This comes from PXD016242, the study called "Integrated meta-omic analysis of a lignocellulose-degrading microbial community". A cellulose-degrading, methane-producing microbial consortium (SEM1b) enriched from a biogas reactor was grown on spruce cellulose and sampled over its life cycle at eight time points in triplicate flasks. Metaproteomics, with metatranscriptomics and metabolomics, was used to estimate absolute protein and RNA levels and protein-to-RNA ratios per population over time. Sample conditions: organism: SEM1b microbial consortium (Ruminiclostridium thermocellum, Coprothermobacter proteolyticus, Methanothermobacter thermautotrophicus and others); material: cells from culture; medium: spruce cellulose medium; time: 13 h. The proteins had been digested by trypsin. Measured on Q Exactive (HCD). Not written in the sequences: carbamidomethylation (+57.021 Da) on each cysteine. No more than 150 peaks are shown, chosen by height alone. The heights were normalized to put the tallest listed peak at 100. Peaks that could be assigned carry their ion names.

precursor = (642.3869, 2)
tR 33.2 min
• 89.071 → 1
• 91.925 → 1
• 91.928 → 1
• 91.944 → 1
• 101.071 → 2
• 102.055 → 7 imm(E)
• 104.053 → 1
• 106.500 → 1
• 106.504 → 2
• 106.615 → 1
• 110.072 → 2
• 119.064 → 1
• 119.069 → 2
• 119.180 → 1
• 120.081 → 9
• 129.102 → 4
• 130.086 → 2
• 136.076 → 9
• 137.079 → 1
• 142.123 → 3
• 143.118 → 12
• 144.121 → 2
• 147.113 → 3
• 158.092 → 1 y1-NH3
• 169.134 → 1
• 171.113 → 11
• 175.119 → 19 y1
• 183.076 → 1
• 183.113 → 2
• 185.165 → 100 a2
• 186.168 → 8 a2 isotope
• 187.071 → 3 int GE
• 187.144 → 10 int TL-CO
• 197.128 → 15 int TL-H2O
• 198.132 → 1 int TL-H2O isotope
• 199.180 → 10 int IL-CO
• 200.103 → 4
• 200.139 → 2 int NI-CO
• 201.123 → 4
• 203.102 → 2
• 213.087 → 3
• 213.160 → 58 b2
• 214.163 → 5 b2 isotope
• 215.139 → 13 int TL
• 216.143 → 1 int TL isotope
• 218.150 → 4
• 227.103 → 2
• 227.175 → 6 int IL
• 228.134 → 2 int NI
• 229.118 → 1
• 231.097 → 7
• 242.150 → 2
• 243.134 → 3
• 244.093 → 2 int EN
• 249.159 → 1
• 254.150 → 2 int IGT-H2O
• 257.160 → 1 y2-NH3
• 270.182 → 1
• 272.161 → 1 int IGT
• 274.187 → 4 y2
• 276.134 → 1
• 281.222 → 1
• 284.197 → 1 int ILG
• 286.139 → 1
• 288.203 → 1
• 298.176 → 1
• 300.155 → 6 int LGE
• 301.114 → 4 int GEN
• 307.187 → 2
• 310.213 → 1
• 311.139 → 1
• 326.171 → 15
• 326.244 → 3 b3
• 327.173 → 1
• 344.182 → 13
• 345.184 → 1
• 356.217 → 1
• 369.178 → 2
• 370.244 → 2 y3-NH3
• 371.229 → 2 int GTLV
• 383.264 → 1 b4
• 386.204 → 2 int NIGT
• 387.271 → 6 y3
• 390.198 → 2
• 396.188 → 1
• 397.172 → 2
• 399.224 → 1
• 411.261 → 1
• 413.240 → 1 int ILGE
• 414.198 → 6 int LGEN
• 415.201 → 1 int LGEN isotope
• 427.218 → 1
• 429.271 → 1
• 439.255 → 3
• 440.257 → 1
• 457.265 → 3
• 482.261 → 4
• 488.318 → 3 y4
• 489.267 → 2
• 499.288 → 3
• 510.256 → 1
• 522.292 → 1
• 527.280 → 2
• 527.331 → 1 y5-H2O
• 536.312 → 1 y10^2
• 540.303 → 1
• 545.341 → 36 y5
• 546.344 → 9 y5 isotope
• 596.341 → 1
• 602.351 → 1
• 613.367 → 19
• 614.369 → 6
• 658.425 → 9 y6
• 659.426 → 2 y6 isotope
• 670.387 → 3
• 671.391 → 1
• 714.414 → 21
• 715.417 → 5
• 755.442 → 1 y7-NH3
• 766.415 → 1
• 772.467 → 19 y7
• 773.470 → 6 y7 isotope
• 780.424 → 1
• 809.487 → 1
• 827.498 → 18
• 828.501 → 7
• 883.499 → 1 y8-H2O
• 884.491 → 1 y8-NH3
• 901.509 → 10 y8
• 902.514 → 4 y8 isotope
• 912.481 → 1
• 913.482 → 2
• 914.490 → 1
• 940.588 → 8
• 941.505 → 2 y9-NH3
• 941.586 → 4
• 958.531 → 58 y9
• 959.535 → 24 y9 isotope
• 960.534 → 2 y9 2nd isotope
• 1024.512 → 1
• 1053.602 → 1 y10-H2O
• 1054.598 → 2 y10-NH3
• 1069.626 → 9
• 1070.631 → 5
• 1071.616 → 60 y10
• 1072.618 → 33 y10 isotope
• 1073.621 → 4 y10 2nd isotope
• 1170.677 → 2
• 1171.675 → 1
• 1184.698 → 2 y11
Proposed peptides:
#1 VILGENIGTLVR	99%
Chemical formula: C57H102N16O17; Monoisotopic mass: 1282.7609 Da; Matched intensity: 66%; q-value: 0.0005; Protein match: Uridylate kinase (pyrH, F4LU72); Location: 224-235; Taxon: Tepidanaerobacter acetatoxydans
Another precursor seems to contribute: GIAQFYLVGDAK (2+), giving y1 147.113, b2 171.113, y2 218.150, b3 242.150, y4 390.198, y5 489.267, y6 602.351, y8 912.481